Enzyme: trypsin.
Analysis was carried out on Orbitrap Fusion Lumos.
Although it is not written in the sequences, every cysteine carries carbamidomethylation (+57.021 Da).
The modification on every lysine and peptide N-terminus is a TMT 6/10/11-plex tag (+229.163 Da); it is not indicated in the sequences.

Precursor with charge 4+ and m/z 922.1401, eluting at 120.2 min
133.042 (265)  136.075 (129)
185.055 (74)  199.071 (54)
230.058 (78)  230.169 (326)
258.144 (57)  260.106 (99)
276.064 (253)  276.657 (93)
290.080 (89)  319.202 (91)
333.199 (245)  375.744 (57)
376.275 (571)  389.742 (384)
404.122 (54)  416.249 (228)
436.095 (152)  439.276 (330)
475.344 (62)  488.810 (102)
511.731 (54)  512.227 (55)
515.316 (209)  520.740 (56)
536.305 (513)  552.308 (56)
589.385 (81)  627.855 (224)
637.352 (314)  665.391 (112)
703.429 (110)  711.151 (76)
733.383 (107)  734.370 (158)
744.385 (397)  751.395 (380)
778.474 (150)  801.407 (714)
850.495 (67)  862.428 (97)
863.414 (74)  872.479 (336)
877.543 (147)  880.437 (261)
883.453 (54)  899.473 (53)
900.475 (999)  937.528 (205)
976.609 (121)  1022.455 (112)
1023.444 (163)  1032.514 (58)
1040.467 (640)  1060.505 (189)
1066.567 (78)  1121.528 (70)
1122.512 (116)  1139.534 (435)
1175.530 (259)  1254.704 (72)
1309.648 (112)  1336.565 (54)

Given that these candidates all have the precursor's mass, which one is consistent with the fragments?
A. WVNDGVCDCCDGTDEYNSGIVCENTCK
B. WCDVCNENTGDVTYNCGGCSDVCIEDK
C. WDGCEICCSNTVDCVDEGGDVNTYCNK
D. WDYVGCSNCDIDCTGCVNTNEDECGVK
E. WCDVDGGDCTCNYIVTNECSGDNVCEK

WVNDGVCDCCDGTDEYNSGIVCENTCK (A). Matched b and y fragment ions: 16 for A, 2 for B, 2 for C, 3 for D and 2 for E.

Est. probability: 0.99
Matched peaks:
900.475: b6
801.407: b5
1040.467: y6
376.275: y1
536.305: y2
1139.534: y7
744.385: b4
751.395: y4
872.479: a6
230.169: tag ion
637.352: y3
133.042: immonium C(cam)
880.437: y5
1175.530: b8
276.064: CD internal
416.249: b1
515.316: b2
1060.505: b7
1023.444: y6-NH3
734.370: y4-NH3
436.095: CDC internal
136.075: immonium Y
1122.512: y7-NH3
1309.648: y9
1022.455: y6-H2O
733.383: y4-H2O
260.106: VC internal
862.428: y5-H2O
290.080: CE internal
863.414: y5-NH3
1121.528: y7-H2O
1032.514: a7
258.144: SGI internal
520.740: y6++
512.227: y6-NH3++
511.731: y6-H2O++
404.122: CEN internal
883.453: b6-NH3
Probable second peptide in the scan: GAHGIIVVYDVTDQESFNNVK/3 at m/z 921.83, with y2 475.344, b4 552.308, y3 589.385, b5 665.391, y4 703.429, b6 778.474, y5 850.495, b7 877.543, y6 937.528, b8 976.609, y7 1066.567, b10 1254.704